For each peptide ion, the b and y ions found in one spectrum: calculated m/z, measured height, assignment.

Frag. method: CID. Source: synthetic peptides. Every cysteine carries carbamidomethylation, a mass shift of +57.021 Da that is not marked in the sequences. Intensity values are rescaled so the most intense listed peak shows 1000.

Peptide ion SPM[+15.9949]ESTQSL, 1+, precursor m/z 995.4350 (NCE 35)
```text
332.127 -> I=20 <b3+>
347.193 -> I=10 <y3+>
448.240 -> I=20 <y4+>
461.170 -> I=390 <b4+>
535.272 -> I=40 <y5+>
548.202 -> I=270 <b5+>
649.250 -> I=180 <b6+>
664.315 -> I=80 <y6+>
777.308 -> I=1000 <b7+>
811.350 -> I=330 <y7+>
864.340 -> I=600 <b8+>
908.403 -> I=60 <y8+>
```

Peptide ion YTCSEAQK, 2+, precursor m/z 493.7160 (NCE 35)
```text
147.113 -> I=20 <y1+>
238.129 -> I=40 <y4++>
265.118 -> I=300 <b2+>
275.171 -> I=20 <y2+>
346.208 -> I=80 <y3+>
361.661 -> I=140 <y6++>
412.184 -> I=100 <y7++>
425.149 -> I=50 <b3+>
475.251 -> I=120 <y4+>
512.181 -> I=50 <b4+>
562.283 -> I=200 <y5+>
641.224 -> I=40 <b5+>
712.261 -> I=20 <b6+>
722.314 -> I=1000 <y6+>
823.361 -> I=120 <y7+>
840.319 -> I=60 <b7+>
```

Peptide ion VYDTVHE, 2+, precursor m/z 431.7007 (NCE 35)
```text
263.139 -> I=310 <b2+>
285.119 -> I=30 <y2+>
358.174 -> I=20 <b6++>
378.166 -> I=70 <b3+>
382.167 -> I=20 <y6++>
384.188 -> I=20 <y3+>
479.214 -> I=20 <b4+>
485.235 -> I=80 <y4+>
600.262 -> I=1000 <y5+>
715.341 -> I=20 <b6+>
763.326 -> I=130 <y6+>
```